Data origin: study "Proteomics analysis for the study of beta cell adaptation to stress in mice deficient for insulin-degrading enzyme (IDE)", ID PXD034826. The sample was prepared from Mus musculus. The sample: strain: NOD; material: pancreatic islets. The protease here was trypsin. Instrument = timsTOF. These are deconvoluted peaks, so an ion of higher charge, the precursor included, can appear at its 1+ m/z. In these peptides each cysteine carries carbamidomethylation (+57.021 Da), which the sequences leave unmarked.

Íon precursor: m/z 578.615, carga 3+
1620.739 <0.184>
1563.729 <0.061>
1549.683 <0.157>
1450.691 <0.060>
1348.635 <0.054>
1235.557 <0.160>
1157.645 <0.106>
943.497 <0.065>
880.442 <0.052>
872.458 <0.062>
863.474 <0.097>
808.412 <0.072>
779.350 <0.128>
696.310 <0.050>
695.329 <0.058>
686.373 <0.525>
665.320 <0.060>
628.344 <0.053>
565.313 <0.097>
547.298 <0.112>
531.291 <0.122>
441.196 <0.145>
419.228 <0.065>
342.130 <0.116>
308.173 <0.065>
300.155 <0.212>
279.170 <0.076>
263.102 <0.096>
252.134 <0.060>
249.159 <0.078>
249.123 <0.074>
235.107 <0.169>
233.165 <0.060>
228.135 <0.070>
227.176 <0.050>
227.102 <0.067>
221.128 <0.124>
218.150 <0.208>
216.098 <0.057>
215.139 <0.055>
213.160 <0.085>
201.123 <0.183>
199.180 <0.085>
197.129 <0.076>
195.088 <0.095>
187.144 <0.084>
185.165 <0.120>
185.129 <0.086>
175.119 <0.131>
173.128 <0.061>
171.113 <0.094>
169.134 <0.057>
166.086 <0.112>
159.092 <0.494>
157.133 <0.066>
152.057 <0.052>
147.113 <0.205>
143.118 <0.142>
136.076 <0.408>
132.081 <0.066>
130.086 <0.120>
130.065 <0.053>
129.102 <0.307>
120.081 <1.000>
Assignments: no assignments
Putative peptide: none found
Measured neutral mass: 1732.823 Da